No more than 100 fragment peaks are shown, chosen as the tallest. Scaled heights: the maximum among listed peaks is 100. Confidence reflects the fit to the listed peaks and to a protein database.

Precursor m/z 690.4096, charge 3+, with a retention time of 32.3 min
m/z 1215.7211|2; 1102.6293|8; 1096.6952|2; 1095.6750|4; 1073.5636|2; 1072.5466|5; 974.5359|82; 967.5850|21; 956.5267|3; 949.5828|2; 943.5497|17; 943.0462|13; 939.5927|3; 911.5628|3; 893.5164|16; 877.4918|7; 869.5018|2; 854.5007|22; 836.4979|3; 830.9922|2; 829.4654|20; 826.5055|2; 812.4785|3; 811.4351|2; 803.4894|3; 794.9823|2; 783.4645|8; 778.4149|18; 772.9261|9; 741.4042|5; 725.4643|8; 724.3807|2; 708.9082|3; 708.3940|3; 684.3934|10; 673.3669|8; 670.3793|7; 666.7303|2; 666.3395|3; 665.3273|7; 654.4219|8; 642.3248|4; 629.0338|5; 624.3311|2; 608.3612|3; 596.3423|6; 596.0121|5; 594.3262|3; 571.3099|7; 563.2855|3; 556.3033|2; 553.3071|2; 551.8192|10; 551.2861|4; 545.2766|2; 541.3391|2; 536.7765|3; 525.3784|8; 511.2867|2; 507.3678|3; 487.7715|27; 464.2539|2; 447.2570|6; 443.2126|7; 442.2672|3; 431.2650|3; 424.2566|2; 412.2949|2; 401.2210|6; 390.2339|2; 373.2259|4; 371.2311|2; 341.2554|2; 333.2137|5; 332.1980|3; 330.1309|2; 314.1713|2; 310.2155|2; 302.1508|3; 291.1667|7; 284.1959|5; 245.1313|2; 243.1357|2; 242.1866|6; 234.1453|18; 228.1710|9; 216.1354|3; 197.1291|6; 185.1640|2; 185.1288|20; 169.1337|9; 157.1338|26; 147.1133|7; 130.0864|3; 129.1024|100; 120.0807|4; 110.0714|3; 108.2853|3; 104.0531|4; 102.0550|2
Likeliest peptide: AIVKLEAEIKPVLNSMVSK (99%)
Molecular formula: C93H165N23O27S; Share of listed intensity explained: 81%; Cleavages seen: 18 of 18; Protein's organism: Methanococcus maripaludis
Peak assignments:
- 102.0550: imm(E)
- 104.0531: imm(M)
- 129.1024: y1-H2O
- 130.0864: y1-NH3
- 147.1133: y1
- 157.1338: a2
- 169.1337: internal PV-CO
- 185.1288: b2
- 197.1291: internal PV
- 216.1354: y2-H2O
- 228.1710: internal VK
- 234.1453: y2
- 242.1866: internal KL
- 243.1357: internal LE
- 284.1959: b3
- 310.2155: internal PVL
- 314.1713: internal LEA
- 330.1309: internal EAE
- 333.2137: y3
- 341.2554: internal IVK
- 371.2311: internal KLE
- 412.2949: b4
- 424.2566: internal PVLN
- 442.2672: internal KLEA
- 443.2126: internal LEAE
- 464.2539: y4
- 487.7715: y9²⁺
- 507.3678: b5-H2O
- 511.2867: internal PVLNS
- 525.3784: b5
- 551.2861: y5
- 551.8192: y10²⁺
- 596.0121: y16³⁺
- 596.3423: y16³⁺ isotope
- 608.3612: y11²⁺
- 629.0338: y17³⁺
- 642.3248: internal PVLNSM
- 654.4219: b6
- 665.3273: y6
- 666.7303: y18³⁺
- 708.3940: y13²⁺
- 725.4643: b7
- 772.9261: y14²⁺
- 778.4149: y7
- 803.4894: b15²⁺
- 826.5055: a8
- 829.4654: y15²⁺
- 836.4979: b8-H2O
- 854.5007: b8
- 877.4918: y8
- 893.5164: y16²⁺
- 939.5927: a9
- 943.0462: y17²⁺
- 943.5497: y17²⁺ isotope
- 949.5828: b9-H2O
- 956.5267: y9-H2O
- 967.5850: b9
- 974.5359: y9
- 1095.6750: b10
- 1102.6293: y10
- 1215.7211: y11

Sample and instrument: The study's record names Nitratidesulfovibrio vulgaris str. Hildenborough and Methanococcus maripaludis S2. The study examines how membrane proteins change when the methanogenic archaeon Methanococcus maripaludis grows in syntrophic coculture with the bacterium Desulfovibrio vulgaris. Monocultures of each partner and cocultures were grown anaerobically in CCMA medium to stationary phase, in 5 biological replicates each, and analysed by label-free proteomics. Conditions of this sample: treatment: monoculture; material: whole cells; medium: CCMA medium, anaerobic, 37 °C; time: stationary phase. Protease: trypsin. The spectra come from Orbitrap Exploris 480, and fragmentation was by HCD.